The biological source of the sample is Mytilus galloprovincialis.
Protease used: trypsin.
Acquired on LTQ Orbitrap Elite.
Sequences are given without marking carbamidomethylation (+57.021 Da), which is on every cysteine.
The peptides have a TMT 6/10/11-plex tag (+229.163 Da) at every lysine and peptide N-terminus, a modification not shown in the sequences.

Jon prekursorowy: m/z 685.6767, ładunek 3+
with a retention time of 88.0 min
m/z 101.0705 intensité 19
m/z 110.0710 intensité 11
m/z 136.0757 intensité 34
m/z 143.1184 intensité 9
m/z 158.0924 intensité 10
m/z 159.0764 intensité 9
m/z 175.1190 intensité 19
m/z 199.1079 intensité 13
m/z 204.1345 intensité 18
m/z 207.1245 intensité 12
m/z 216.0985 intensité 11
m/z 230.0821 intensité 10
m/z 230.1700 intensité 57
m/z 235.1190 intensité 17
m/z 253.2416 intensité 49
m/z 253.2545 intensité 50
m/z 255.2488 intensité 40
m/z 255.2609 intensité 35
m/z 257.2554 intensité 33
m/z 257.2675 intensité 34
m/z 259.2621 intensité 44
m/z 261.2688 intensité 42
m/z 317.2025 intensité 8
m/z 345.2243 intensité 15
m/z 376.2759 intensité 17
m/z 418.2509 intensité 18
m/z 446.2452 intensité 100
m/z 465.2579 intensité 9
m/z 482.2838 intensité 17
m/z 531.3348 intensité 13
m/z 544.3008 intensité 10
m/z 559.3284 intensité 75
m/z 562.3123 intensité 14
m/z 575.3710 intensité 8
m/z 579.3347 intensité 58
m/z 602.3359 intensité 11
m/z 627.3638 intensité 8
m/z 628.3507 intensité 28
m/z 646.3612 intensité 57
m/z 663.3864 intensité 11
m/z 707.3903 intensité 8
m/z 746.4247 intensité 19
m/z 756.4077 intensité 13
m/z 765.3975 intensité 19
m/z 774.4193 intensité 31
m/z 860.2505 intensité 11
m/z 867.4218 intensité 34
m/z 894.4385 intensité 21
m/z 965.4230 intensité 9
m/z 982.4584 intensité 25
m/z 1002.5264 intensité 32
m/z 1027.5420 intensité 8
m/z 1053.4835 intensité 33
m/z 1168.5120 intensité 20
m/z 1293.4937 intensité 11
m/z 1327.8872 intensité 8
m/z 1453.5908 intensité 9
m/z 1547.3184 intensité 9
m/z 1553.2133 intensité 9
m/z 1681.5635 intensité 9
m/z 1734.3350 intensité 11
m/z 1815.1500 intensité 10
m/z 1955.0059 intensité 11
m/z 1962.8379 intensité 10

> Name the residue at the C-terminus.
Arginine, written R.

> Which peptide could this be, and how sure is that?
SEISQLDAN(deam)CQPHGIR (0.99)

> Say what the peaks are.
* 175.1190 = y1
* 345.2243 = y3
* 482.2838 = y4
* 579.3347 = y5
* 707.3903 = y6
* 867.4218 = y7
* 982.4584 = y8
* 1053.4835 = y9
* 1168.5120 = y10
* 317.2025 = b1
* 446.2452 = b2
* 559.3284 = b3
* 646.3612 = b4
* 774.4193 = b5
* 1002.5264 = b7
* 158.0924 = y1-NH3
* 465.2579 = y4-NH3
* 562.3123 = y5-NH3
* 965.4230 = y8-NH3
* 628.3507 = b4-H2O
* 756.4077 = b5-H2O
* 418.2509 = a2
* 531.3348 = a3
* 746.4247 = a5
* 207.1245 = int PH-CO
* 216.0985 = int SQ
* 235.1190 = int PH
* 101.0705 = immonium Q
* 110.0710 = immonium H
* 230.1700 = intact tag